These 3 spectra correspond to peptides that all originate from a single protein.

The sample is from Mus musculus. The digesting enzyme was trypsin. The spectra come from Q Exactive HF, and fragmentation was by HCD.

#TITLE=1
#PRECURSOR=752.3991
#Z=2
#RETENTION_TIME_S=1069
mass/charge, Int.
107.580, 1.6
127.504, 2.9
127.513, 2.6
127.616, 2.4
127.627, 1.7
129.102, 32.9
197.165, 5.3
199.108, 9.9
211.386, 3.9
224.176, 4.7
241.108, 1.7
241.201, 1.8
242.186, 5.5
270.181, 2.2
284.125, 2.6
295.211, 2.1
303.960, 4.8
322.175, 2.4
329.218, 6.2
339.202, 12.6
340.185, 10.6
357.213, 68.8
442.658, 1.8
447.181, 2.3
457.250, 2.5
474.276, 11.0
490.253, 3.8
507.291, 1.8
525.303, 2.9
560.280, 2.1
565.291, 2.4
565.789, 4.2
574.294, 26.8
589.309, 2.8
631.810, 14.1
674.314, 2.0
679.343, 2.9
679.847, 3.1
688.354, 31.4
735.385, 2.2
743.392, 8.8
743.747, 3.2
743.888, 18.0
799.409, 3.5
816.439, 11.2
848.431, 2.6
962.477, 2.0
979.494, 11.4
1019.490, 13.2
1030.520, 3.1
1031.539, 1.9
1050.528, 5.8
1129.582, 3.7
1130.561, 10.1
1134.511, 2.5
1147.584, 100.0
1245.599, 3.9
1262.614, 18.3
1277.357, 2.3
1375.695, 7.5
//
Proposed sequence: KLDPAYQVDRGNK (99%)
Peak identities: 129.102: y1-H2O, 224.176: b2-H2O, 242.186: b2, 284.125: int. DPA, 329.218: a3, 339.202: b3-H2O, 340.185: b3-NH3, 357.213: b3, 457.250: y4-NH3, 474.276: y4, 490.253: y8++, 507.291: b5-H2O, 525.303: b5, 565.291: y10-H2O++, 565.789: y10-NH3++, 574.294: y10++, 589.309: y5, 631.810: y11++, 674.314: int. PAYQVD, 679.343: b12++, 679.847: y12-NH3++, 743.392: parent-H2O++, 743.888: parent-NH3++, 962.477: y8-NH3, 979.494: y8, 1030.520: b9, 1050.528: y9, 1129.582: y10-H2O, 1130.561: y10-NH3, 1147.584: y10, 1245.599: y11-NH3, 1262.614: y11, 1375.695: y12

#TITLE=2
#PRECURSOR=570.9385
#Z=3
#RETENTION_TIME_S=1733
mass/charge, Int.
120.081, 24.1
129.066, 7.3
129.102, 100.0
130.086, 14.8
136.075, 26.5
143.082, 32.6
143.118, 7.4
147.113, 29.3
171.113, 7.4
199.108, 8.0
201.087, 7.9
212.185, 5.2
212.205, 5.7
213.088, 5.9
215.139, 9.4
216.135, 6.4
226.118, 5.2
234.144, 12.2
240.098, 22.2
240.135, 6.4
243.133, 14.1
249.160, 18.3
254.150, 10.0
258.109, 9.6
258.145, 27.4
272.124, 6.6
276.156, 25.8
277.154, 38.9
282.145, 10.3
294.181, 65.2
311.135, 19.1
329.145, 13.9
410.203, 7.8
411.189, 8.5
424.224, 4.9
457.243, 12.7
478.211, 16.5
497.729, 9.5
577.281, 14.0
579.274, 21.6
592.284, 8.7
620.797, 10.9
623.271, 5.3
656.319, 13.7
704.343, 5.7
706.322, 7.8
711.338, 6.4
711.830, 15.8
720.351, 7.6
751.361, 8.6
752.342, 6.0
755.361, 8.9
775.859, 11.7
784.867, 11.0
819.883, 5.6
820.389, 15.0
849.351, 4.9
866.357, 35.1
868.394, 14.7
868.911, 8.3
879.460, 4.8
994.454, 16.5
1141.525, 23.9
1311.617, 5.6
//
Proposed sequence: AAEQAVFKC(+57.02)EVSDEK (99%)
Peak identities: 120.081: Imm-F, 129.102: y1-H2O, 130.086: y1-NH3, 143.082: b2, 147.113: y1, 258.145: y2-H2O, 272.124: b3, 276.156: y2, 311.135: int. AEQ-H2O, 329.145: int. AEQ, 478.211: y4, 497.729: y8++, 577.281: y5, 620.797: y10++, 656.319: y11++, 706.322: y6, 711.338: y12-H2O++, 711.830: y12-NH3++, 720.351: y12++, 775.859: y13-H2O++, 784.867: y13++, 820.389: y14++, 866.357: y7, 994.454: y8, 1141.525: y9, 1311.617: y11

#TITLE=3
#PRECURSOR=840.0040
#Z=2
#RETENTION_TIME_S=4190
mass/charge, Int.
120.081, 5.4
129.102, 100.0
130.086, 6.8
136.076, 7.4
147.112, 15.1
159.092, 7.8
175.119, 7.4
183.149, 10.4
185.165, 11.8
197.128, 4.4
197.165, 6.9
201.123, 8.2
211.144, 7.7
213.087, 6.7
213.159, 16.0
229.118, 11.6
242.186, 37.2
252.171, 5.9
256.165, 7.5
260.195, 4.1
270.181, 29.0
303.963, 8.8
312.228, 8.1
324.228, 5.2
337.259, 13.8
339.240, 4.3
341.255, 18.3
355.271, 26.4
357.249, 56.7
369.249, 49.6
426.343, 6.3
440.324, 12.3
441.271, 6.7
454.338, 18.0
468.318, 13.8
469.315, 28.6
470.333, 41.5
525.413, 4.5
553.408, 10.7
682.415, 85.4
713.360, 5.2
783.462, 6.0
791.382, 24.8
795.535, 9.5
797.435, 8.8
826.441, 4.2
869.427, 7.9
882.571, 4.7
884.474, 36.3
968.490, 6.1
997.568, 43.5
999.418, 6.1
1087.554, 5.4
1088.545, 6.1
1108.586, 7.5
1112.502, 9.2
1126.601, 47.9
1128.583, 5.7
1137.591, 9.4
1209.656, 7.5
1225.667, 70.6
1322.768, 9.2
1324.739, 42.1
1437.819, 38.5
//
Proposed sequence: IKLVVEISDPDLPLK (99%)
Peak identities: 129.102: y1-H2O, 130.086: y1-NH3, 147.112: y1, 183.149: int. LP-CO, 185.165: int. LV-CO, 201.123: int. IS, 211.144: int. LP, 213.087: int. DP, 213.159: int. LV, 229.118: int. VE, 242.186: b2, 260.195: y2, 312.228: int. LVV, 324.228: int. LPL, 337.259: b3-H2O, 339.240: y3-H2O, 341.255: int. KLV, 355.271: b3, 357.249: y3, 426.343: a4, 440.324: int. KLVV, 441.271: int. LVVE, 454.338: b4, 470.333: y4, 525.413: a5, 553.408: b5, 682.415: y6, 783.462: y14++, 795.535: b7, 797.435: y7, 882.571: b8, 884.474: y8, 997.568: y9, 1108.586: y10-H2O, 1126.601: y10, 1209.656: b11, 1225.667: y11, 1322.768: b12, 1324.739: y12, 1437.819: y13

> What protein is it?
Myosin-binding protein C, fast-type (Mybpc2, Q5XKE0).

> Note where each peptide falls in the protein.
KLDPAYQVDRGNK (256-268), IKLVVEISDPDLPLK (269-283), AAEQAVFKCEVSDEK (447-461).

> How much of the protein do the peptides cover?
Out of 1136 residues, 43; that is 4%.